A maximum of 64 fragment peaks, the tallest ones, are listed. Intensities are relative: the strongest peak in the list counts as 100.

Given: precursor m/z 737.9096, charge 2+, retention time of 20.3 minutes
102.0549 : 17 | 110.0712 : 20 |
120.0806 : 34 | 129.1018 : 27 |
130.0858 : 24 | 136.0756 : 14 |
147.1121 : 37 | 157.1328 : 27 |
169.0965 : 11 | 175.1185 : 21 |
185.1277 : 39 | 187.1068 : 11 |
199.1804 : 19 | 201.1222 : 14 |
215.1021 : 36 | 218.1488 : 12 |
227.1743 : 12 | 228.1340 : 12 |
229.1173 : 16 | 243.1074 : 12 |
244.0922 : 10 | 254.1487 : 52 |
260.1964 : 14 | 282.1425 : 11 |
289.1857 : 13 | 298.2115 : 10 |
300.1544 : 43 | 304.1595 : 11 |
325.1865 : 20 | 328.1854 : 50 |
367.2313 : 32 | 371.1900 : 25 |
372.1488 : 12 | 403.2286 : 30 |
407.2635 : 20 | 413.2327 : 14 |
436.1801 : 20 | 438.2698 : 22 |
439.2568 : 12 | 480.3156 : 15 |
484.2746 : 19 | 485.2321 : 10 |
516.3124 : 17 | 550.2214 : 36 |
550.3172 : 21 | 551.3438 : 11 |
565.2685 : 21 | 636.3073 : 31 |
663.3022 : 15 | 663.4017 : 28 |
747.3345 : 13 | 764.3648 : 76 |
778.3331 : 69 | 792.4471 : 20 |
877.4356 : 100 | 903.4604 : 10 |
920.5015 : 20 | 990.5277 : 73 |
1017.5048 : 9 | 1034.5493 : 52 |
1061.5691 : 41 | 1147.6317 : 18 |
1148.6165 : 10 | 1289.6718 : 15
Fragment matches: [(147.1121, "y1"), (260.1964, "y2"), (407.2635, "y3"), (550.3172, "y4"), (663.4017, "y5"), (792.4471, "y6"), (920.5015, "y7"), (1034.5493, "y8"), (1147.6317, "y9"), (215.1021, "b2"), (328.1854, "b3"), (129.1018, "y1-H2O"), (130.0858, "y1-NH3"), (187.1068, "a2"), (371.1900, "internal QEI"), (372.1488, "internal NQE"), (485.2321, "internal LNQE"), (102.0549, "immonium E"), (120.0806, "immonium F")]
Sequences that fit: {"VDLLNQEIE(+14.02)FLK": "fairly high, 90%"}
Modifications: methylation on E9 | Formula: C68H111N15O21 | Monoisotopic mass: 1473.8079 Da | Bond coverage: 10 of 11 | From protein: Keratin, type II cytoskeletal 2 epidermal (KRT2, P35908) | Protein's organism: Homo sapiens

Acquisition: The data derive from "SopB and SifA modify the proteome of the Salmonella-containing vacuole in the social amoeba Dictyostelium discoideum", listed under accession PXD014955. The study's record names Dictyostelium discoideum and Salmonella enterica subsp. enterica serovar Typhimurium str. 14028S. Recorded for this sample: fraction: gel slice 5. The proteins underwent trypsin digestion. MS instrument: Q Exactive | fragmentation: HCD.